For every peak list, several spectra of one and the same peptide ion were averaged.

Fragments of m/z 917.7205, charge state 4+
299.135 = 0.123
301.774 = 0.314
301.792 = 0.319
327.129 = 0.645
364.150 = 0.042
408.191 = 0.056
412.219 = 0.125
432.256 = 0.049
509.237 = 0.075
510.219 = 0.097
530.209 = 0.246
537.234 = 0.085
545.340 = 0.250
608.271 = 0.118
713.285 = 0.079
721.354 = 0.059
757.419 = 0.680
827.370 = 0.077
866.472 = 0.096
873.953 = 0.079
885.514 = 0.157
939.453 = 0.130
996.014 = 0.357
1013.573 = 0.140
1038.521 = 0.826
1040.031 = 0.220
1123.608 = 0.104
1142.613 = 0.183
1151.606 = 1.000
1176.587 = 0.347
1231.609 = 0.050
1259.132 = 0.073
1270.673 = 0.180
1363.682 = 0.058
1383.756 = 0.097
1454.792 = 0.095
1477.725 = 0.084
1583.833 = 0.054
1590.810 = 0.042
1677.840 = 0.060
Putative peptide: LVISSTHGAGDIPDNLSPFYEALQEQKPDLSAVR 0.99
Formula: C162H255N43O54 | Matched intensity: 74% | Bond coverage: 18 of 33 | Species: Escherichia coli
Annotated peaks:
327.13 internal-PDN
364.15 internal-YEA
408.19 internal-PFY
412.22 internal-NLSP
432.26 y4
537.23 internal-PFYE
545.34 y5
608.27 internal-PFYEA
721.35 internal-PFYEAL
757.42 y7
866.47 b9
873.95 y15++
885.51 y8
996.01 y17++
1013.57 y9
1038.52 b11
1123.61 a12
1142.61 y10
1151.61 b12
1259.13 y22++
1270.67 y11
1363.68 b14
1383.76 y12
1454.79 y13
1477.73 b15
1583.83 y14
1590.81 b16
1677.84 b17

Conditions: The sample is from Escherichia coli. The method of fragmentation was HCD.